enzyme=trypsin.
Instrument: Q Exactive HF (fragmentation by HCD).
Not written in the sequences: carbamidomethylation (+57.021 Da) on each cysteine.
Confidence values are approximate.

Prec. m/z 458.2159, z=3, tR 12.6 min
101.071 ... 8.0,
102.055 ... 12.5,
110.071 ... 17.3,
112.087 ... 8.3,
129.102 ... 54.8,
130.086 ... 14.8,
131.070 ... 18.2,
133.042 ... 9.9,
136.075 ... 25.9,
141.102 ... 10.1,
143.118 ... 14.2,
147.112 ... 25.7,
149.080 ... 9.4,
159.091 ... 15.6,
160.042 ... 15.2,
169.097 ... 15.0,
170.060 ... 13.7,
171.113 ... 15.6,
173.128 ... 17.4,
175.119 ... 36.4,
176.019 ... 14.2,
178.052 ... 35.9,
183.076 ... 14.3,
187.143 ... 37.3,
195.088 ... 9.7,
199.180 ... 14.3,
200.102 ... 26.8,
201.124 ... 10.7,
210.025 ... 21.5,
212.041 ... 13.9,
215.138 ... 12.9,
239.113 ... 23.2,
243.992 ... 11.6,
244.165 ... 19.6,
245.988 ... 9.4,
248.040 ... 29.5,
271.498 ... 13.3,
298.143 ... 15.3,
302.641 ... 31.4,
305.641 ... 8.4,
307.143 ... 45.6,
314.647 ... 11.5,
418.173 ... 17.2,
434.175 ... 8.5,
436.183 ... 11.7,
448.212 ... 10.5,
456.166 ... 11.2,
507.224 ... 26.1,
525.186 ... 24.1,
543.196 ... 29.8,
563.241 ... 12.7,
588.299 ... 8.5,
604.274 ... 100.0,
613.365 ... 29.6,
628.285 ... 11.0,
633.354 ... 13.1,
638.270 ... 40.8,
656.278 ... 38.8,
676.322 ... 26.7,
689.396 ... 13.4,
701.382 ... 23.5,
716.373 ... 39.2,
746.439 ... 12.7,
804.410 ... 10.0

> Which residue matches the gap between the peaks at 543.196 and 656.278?
Delta = 113.082; match: leucine or isoleucine (L/I) (residue mass 113.084).

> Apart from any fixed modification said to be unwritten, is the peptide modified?
No, there is none to report.

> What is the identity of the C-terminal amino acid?
Lysine, i.e. K.

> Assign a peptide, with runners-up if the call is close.
1) THGCSILPAECK: 99%

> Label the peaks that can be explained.
imm. E = 102.055; imm. H = 110.071; y1-H2O = 129.102; y1-NH3 = 130.086; imm. C(cam) = 133.042; y1 = 147.112; b2 = 239.113; y5^2 = 302.641; y2 = 307.143; y3-H2O = 418.173; y3 = 436.183; b4 = 456.166; y4 = 507.224; b5-H2O = 525.186; b5 = 543.196; y5 = 604.274; a6 = 628.285; b6-H2O = 638.270; b6 = 656.278

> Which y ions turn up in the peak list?
y1, y2, y3, y4 and y5.

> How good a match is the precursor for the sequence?
The error is -1.2 ppm, given a calculated m/z of 458.2164.

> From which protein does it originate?
Beta-defensin 33 (Defb33, Q30KN3), residues 42 to 53.

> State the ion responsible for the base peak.
The ion y5 accounts for m/z 604.274: the last 5 residues (PAECK), charge 1+.